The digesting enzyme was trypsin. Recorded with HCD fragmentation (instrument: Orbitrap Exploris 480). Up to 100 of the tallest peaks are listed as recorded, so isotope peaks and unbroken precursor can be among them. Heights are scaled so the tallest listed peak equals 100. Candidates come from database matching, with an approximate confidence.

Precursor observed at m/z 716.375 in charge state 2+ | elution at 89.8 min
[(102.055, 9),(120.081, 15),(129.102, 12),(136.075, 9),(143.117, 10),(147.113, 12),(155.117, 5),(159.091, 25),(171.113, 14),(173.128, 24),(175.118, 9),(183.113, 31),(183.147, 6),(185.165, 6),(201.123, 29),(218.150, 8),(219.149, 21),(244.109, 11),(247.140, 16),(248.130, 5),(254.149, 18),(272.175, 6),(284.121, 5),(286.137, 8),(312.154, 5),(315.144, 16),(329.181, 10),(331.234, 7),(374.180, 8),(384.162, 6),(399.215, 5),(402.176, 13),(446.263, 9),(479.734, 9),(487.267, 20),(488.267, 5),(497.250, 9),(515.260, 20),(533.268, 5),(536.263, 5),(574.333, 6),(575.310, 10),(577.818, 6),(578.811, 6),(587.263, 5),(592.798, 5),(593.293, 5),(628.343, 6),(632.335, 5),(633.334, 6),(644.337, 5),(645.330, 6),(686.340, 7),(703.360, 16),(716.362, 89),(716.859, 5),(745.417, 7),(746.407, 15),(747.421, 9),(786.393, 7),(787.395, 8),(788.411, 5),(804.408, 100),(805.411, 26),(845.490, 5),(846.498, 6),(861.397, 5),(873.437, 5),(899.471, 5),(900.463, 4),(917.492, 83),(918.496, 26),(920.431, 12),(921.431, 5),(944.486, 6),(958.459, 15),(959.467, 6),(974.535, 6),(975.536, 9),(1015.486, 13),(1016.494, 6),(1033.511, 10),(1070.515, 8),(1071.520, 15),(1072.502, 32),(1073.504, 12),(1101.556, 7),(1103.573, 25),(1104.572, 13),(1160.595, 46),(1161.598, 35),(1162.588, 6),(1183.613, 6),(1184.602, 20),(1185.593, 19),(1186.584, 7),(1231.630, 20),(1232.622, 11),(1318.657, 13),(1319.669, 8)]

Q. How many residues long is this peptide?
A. The peptide has 13 residues.

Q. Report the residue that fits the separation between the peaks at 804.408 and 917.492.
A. Measured gap 113.084 versus residue mass 113.084: a match to leucine or isoleucine (L/I).

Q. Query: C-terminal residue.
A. Lysine, i.e. K.

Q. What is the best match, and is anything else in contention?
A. LSAGWITQEDLAK
Confidence: 0.99

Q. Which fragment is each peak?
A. 102.055 [Imm-E]; 129.102 [y1-H2O]; 147.113 [y1]; 159.091 [Imm-W]; 173.128 [a2]; 183.113 [b2-H2O]; 201.123 [b2]; 218.150 [y2]; 244.109 [internal GW]; 254.149 [b3-H2O]; 315.144 [internal AGW]; 329.181 [b4]; 331.234 [y3]; 402.176 [internal SAGW]; 446.263 [y4]; 487.267 [a5]; 488.267 [a5 isotope]; 497.250 [b5-H2O]; 515.260 [b5]; 628.343 [b6]; 686.340 [y6-NH3]; 703.360 [y6]; 786.393 [y7-H2O]; 804.408 [y7]; 805.411 [y7 isotope]; 900.463 [y8-NH3]; 917.492 [y8]; 918.496 [y8 isotope]; 1103.573 [y9]; 1104.572 [y9 isotope]; 1160.595 [y10]; 1161.598 [y10 isotope]; 1231.630 [y11]; 1318.657 [y12]; 1319.669 [y12 isotope]

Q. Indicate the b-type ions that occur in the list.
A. b2, b4, b5 and b6.

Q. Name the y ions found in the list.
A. y1, y2, y3, y4, y6, y7, y8, y9, y10, y11 and y12.